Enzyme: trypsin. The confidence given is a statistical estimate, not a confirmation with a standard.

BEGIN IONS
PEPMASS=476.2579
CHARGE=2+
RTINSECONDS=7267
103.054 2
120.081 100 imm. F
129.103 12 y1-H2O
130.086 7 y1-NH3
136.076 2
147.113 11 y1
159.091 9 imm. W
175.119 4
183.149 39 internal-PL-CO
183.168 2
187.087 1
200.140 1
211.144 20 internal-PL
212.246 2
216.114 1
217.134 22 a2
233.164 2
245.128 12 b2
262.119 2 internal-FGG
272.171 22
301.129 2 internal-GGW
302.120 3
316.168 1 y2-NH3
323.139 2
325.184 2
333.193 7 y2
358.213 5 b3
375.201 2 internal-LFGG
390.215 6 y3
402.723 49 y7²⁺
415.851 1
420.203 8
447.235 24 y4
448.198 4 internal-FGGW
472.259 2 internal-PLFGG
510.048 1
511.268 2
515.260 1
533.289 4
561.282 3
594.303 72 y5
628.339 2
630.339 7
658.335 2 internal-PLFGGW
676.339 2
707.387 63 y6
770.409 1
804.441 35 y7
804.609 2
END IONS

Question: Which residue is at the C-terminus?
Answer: That is lysine (K).

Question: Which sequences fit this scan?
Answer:
1) FPLFGGWK - 99%

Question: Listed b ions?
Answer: b2 and b3.

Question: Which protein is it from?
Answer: Dolichyl-diphosphooligosaccharide--protein glycosyltransferase subunit 1 (Rpn1, Q91YQ5), residues 321 to 328.